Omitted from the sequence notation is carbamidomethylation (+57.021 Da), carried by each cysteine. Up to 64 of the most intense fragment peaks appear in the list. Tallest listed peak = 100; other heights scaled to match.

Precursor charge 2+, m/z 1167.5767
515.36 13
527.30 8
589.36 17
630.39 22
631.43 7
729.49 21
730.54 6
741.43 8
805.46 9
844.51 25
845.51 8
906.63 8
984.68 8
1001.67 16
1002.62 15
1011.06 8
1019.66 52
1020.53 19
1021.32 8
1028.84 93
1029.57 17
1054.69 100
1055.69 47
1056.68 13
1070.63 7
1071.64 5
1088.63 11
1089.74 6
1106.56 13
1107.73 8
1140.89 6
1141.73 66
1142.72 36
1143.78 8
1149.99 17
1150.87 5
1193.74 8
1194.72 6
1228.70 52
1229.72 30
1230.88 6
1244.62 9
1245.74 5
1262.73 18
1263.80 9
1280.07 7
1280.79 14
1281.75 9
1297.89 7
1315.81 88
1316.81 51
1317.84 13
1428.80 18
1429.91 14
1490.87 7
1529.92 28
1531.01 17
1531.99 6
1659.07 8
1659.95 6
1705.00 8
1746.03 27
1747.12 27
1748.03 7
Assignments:
515.36 y4
589.36 b5
630.39 y5
631.43 y5+i
729.49 y6
730.54 y6+i
805.46 b7
844.51 y7
845.51 y7+i
906.63 b8
1001.67 b9-18
1019.66 b9
1020.53 b9+i
1028.84 y19(2+)
1054.69 y9
1055.69 y9+i
1088.63 b10-18
1089.74 b10-18+i
1106.56 b10
1107.73 b10+i
1141.73 y10
1142.72 y10+i
1193.74 b11
1194.72 b11+i
1228.70 y11
1229.72 y11+i
1262.73 b12-18
1263.80 b12-18+i
1280.79 b12
1281.75 b12+i
1297.89 y12-18
1315.81 y12
1316.81 y12+i
1428.80 y13
1429.91 y13+i
1490.87 b14
1529.92 y14
1531.01 y14+i
1659.07 y15
1659.95 y15+i
1705.00 b16
1746.03 y16
1747.12 y16+i
ID: YDPNVSETLSSSPIDVDQVIR
Probability correct: 99%
Other contenders: none close
Modified residues: none
Chemical formula: C100H160N26O38
Error: +0.1 ppm
Intensity explained: 85%
Source protein: Spliced leader RNA PSE-promoter transcription factor, putative (Tb07.27M11.650, Q57WR3)
Residues: 481-501

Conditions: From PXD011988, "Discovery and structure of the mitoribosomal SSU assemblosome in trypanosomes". Sampled organism(s): Trypanosoma brucei brucei TREU927. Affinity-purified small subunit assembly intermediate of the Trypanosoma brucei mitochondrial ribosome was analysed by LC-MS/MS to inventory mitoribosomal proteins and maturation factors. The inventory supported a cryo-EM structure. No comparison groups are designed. The sample: strain: TREU927; material: affinity-purified mitoribosomal small subunit assembly intermediate. Protein cleavage by trypsin. Measured on LTQ Orbitrap Elite. Low-resolution MS/MS; allow 0.5 m/z on fragment masses.